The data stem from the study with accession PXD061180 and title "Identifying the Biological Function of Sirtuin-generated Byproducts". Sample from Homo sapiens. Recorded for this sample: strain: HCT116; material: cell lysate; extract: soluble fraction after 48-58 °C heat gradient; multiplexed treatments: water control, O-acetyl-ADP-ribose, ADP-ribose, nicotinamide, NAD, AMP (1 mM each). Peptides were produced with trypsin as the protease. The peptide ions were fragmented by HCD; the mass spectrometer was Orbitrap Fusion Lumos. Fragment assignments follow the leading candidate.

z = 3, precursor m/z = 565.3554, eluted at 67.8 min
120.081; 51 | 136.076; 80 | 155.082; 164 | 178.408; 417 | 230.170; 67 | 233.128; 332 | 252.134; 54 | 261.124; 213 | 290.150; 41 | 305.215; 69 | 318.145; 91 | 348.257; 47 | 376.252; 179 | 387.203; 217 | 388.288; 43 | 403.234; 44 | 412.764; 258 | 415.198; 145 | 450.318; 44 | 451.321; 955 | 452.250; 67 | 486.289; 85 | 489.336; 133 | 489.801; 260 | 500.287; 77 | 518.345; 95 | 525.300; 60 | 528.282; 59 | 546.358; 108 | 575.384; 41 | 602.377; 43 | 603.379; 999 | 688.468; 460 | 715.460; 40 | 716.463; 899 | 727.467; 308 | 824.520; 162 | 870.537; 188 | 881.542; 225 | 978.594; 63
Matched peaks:
  451.32 y1 +K[TMTpro]
  727.47 y3 +YI
  824.52 y4 +P
  412.76 y4++
  881.54 y5 +G
  978.59 y6 +P
  489.80 y6++
  376.25 b1 +[TMTpro]-A
  489.34 b2 +L
  546.36 b3 +G
  603.38 b4 +G
  716.46 b5 +L
  870.54 b7 +PG
  348.26 a1
  575.38 a4
  688.47 a5
  155.08 internal PG
  233.13 internal PY-CO
  252.13 internal PGP
  261.12 internal PY
  318.15 internal GPY
  415.20 internal PGPY
  528.28 internal PGPYI
  136.08 imm(Y)
  305.22 whole tag
Assignment: [TMTpro]-ALGGLPGPYIK[TMTpro]
Reliability: secure
Modifications: a TMTpro tag on the N-terminus and a TMTpro tag on K11; Formula: C68[13C]14H134N14[15N]4O19; Theoretical neutral mass: 1693.0424 Da; Error: +1.2 ppm; Share of listed intensity explained: 82%; Protein match: Inosine triphosphate pyrophosphatase (ITPA, Q9BY32); Protein's organism: Homo sapiens; Measured neutral mass: 1693.044 Da